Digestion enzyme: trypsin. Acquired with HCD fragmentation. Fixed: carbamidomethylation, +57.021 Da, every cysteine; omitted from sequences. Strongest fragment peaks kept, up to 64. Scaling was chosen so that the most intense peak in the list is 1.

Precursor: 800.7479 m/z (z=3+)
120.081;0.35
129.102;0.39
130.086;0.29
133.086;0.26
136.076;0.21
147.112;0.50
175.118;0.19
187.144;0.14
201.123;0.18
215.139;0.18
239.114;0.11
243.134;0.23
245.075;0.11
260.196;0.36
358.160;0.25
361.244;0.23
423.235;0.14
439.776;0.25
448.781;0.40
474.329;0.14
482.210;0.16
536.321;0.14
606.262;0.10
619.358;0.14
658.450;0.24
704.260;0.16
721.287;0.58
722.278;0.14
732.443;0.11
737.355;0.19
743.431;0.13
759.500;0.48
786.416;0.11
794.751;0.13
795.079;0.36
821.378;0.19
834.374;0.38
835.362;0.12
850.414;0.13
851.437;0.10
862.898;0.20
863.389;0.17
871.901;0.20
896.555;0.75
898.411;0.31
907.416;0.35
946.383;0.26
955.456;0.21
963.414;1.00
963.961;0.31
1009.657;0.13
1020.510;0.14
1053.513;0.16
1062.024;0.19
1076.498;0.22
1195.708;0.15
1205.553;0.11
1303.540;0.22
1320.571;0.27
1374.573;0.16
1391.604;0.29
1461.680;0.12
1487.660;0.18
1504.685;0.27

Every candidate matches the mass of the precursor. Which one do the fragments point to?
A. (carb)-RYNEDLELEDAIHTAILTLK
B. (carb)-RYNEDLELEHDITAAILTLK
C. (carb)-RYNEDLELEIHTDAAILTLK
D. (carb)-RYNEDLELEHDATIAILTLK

A
Matched b and y ions: 24 for A, 18 for B, 18 for C and 18 for D.

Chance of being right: 99%
Matched peaks:
147.112,y1 +K
260.196,y2 +L
361.244,y3 +T
474.329,y4 +L
658.450,y6 +AI
759.500,y7 +T
896.555,y8 +H
448.781,y8 2+
1195.708,y11 +DAI
239.114,b3 2+ +(carb)-RYN
606.262,b4 +E
721.287,b5 +D
834.374,b6 +L
963.414,b7 +E
482.210,b7 2+
1076.498,b8 +L
1320.571,b10 +ED
1391.604,b11 +A
1504.685,b12 +I
821.378,b13 2+ +H
871.901,b14 2+ +T
907.416,b15 2+ +A
963.961,b16 2+ +I
1020.510,b17 2+ +L
129.102,y1-H2O
130.086,y1-NH3
439.776,y8-H2O 2+
704.260,b5-NH3
946.383,b7-NH3
1303.540,b10-NH3
1374.573,b11-NH3
1487.660,b12-NH3
862.898,b14-H2O 2+
863.389,b14-NH3 2+
898.411,b15-H2O 2+
955.456,b16-NH3 2+
1062.024,b18-H2O 2+
794.751,prec-H2O 3+
795.079,prec-NH3 3+
187.144,internal LT-CO
215.139,internal LT
243.134,internal LE
245.075,internal ED
358.160,internal EDL
423.235,internal AIHT
136.076,Imm-Y